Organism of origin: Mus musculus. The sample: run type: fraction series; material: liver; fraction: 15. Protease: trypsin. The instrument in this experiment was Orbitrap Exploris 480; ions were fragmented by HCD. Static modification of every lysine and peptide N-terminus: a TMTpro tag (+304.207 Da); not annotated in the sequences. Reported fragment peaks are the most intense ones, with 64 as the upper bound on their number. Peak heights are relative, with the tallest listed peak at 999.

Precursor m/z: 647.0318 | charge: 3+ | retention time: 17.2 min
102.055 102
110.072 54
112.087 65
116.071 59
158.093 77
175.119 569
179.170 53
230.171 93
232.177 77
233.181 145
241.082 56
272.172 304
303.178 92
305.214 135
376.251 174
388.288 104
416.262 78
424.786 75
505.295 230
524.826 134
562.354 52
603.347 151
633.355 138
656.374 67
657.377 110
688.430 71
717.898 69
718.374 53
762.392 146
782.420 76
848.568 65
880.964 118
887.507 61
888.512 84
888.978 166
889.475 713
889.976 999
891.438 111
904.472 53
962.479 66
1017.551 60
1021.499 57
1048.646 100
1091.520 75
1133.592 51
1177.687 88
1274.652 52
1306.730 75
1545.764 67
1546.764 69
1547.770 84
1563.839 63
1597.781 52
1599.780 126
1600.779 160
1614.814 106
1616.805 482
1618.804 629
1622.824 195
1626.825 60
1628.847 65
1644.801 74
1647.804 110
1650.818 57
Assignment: AEQEEAEKLQR (secure)
Modified residues: only the fixed ones | Calculated mass: 1938.0667 Da | Bonds covered: 10 of 10 | Organism: Mus musculus | Neutral mass: 1938.074 Da | Order not shown by the fragments: none
Peak labels:
175.12 y1+
505.30 b2+
376.25 b1+
762.39 b4+
633.36 b3+
305.21 tag ion
524.83 y6++
891.44 b5+
102.06 imm. E
1048.65 y6+
303.18 y2+
1177.69 y7+
416.26 y3+
158.09 y1-NH3+
782.42 y10++
424.79 y4++
1091.52 b7+
1306.73 y8+
717.90 y9++
962.48 b6+
848.57 y4+
112.09 imm. R-NH3
1563.84 y10+